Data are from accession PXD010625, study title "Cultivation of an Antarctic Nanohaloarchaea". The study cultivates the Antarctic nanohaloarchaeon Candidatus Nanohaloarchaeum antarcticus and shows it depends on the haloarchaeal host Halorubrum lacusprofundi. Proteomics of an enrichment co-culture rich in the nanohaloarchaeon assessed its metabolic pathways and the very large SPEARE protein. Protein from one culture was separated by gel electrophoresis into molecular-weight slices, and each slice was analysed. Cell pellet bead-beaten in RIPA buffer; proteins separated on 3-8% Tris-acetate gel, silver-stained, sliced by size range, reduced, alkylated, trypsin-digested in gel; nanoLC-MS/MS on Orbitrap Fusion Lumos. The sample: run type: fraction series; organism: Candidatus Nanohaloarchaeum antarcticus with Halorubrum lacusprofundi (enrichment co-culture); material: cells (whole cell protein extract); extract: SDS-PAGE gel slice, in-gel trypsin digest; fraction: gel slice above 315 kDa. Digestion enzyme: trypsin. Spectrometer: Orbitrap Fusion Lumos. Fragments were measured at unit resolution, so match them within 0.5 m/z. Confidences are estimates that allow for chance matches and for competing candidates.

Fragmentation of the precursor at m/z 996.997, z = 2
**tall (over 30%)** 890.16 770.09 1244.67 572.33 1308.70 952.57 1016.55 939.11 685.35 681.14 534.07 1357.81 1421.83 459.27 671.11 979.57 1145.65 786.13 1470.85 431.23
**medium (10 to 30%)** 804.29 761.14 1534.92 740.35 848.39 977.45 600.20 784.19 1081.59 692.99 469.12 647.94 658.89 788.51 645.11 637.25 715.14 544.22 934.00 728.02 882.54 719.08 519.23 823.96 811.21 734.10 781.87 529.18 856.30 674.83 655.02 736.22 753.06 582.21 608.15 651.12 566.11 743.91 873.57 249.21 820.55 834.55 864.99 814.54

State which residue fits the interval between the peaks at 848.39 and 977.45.
The separation is 129.06, consistent with glutamate (E) at residue mass 129.04.

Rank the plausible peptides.
[Gln->pyro-Glu]-QHPILLYEPDGM[Oxidation]PGTLGR - secure

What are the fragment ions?
y6 (600.20) | y8 +GM[Oxidation] (804.29) | y10 +PD (1016.55) | y11 +E (1145.65) | y12 +Y (1308.70) | y12++ (655.02) | y13 +L (1421.83) | y14 +L (1534.92) | b2 +[Gln->pyro-Glu]-QH (249.21) | b4 +PI (459.27) | b5 +L (572.33) | b6 +L (685.35) | b7 +Y (848.39) | b8 +E (977.45) | a4 (431.23) | a7 (820.55)